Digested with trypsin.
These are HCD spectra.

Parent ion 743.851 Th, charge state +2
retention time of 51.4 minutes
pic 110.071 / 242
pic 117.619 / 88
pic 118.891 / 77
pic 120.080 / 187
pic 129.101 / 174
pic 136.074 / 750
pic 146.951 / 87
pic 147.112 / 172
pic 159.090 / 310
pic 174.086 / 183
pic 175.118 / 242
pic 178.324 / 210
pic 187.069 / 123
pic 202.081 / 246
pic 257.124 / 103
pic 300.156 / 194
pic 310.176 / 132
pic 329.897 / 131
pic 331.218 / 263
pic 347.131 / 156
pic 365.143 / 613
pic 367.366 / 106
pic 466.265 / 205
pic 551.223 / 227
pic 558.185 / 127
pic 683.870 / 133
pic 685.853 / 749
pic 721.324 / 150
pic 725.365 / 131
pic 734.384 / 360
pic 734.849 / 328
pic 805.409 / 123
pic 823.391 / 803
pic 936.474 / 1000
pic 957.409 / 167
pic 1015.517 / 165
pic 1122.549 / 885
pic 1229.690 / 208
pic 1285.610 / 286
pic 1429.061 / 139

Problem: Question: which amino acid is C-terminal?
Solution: Residue: lysine (K).

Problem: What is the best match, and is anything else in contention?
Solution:
- NSYWINQDGVYK (99%)

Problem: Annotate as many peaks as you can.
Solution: y1+ +K = 147.112 | y2+ +Y = 310.176 | y4+ +GV = 466.265 | y7+ +NQD = 823.391 | y8+ +I = 936.474 | y9+ +W = 1122.549 | y10+ +Y = 1285.610 | b2+ +NS = 202.081 | b3+ +Y = 365.143 | b4+ +W = 551.223 | y1-H2O+ = 129.101 | b3-H2O+ = 347.131 | a2+ = 174.086 | precursor-H2O++ = 734.849 | immonium Y = 136.074 | immonium W = 159.090

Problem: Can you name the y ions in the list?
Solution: y1, y2, y4, y7, y8, y9 and y10.